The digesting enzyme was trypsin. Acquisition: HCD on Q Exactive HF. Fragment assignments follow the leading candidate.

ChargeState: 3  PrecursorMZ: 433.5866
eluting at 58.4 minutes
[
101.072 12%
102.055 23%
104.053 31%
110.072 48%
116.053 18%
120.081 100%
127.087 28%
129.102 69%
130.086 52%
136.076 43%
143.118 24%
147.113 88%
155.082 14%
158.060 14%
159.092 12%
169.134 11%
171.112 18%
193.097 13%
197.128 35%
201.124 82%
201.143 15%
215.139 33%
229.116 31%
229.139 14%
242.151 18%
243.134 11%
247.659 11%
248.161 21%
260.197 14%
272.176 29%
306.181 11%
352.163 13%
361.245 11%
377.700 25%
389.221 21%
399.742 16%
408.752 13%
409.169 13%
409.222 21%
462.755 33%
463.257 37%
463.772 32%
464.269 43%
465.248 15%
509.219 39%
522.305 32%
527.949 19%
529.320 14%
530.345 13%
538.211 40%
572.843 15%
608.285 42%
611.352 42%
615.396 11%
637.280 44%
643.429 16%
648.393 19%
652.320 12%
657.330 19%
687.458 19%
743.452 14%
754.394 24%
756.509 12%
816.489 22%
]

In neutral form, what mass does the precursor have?
1297.738 Da = 3 × (m/z − 1.00728).

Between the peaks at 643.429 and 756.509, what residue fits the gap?
The residue matching the gap of 113.080 is leucine or isoleucine (L/I), residue mass 113.084.

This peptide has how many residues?
It contains 12 residues.

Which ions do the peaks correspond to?
| m/z | ion |
|---|---|
| 147.113 | y1 +K |
| 260.197 | y2 +L |
| 530.345 | y4 +NR |
| 643.429 | y5 +L |
| 756.509 | y6 +L |
| 522.305 | y9 2+ +SAE |
| 572.843 | y10 2+ +T |
| 155.082 | b2 +GP |
| 129.102 | y1-H2O |
| 130.086 | y1-NH3 |
| 127.087 | a2 |
| 102.055 | Imm-E |

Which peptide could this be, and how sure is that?
1. GPTSAELLNRLK	near certain, 99%